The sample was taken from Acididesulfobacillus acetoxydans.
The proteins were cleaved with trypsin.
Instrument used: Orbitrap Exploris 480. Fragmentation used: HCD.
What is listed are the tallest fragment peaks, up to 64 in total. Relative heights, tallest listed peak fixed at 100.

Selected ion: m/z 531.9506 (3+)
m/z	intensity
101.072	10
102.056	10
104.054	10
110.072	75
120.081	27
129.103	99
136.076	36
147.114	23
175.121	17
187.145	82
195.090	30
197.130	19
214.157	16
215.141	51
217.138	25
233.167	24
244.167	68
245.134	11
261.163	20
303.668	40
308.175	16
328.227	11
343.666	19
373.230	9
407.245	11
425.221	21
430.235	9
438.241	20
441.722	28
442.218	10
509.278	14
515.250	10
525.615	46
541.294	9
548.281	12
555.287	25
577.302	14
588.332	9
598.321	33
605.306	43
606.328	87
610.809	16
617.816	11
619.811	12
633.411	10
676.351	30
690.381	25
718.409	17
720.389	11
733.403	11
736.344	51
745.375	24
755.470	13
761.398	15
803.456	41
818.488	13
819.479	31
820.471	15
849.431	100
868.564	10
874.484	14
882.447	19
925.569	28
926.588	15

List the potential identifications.
1. IFVKDEAANPAGSFK: 0.99

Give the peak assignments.
147.11 y1
438.24 y4
509.28 y5
606.33 y6
303.67 y6(2+)
720.39 y7
617.82 y12(2+)
261.16 b2
874.48 b8
129.10 y1-H2O
588.33 y6-H2O
598.32 b12-H2O(2+)
233.17 a2
102.06 immonium E
120.08 immonium F
Probable second peptide in the scan: HGIVLLGEPK (2+, m/z 531.82): b2 195.09, y2 244.17, b3 308.18, b4 407.25, y4 430.24, y7 755.47, b8 819.48, y8 868.56